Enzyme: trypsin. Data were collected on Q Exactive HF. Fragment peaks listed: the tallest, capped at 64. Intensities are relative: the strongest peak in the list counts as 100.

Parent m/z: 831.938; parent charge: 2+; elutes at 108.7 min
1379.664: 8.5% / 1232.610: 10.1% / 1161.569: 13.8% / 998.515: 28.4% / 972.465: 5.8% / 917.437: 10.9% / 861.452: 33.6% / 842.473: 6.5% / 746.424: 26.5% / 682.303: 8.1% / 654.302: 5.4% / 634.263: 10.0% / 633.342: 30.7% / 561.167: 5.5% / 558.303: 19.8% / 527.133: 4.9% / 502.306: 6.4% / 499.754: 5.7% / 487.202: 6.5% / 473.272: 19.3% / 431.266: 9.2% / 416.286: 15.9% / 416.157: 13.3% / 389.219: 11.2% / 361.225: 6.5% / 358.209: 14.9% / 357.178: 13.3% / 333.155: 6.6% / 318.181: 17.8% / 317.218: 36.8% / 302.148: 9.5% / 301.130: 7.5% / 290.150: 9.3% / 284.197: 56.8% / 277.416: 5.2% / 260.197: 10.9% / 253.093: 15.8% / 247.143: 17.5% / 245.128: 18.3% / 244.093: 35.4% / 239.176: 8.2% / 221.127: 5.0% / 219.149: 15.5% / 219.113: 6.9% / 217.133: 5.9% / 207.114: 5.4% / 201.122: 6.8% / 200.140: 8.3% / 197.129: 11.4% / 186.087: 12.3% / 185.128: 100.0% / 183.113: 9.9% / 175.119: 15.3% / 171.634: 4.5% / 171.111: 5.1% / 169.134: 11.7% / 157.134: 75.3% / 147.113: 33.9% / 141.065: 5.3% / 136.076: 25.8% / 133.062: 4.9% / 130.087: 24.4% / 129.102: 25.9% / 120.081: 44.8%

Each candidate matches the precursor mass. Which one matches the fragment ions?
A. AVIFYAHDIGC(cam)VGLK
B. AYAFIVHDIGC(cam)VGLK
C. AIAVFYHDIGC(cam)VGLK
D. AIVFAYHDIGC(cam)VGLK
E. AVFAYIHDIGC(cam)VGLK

D, sequence AIVFAYHDIGC(cam)VGLK.

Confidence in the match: 99%
Ions assigned:
| m/z | ion |
|---|---|
| 120.081 | imm F |
| 129.102 | y_1-H2O |
| 130.087 | y_1-NH3 |
| 136.076 | imm Y |
| 147.113 | y_1 |
| 157.134 | a_2 |
| 171.111 | internal IG |
| 185.128 | b_2 |
| 219.113 | internal FA |
| 219.149 | internal VF-CO |
| 247.143 | internal VF |
| 253.093 | internal HD |
| 260.197 | y_2 |
| 284.197 | b_3 |
| 301.130 | internal YH |
| 317.218 | y_3 |
| 318.181 | internal VFA |
| 416.157 | internal YHD |
| 416.286 | y_4 |
| 431.266 | b_4 |
| 499.754 | y_9++ |
| 502.306 | b_5 |
| 633.342 | y_6 |
| 746.424 | y_7 |
| 861.452 | y_8 |
| 917.437 | b_8 |
| 998.515 | y_9 |
| 1161.569 | y_10 |
| 1232.610 | y_11 |
| 1379.664 | y_12 |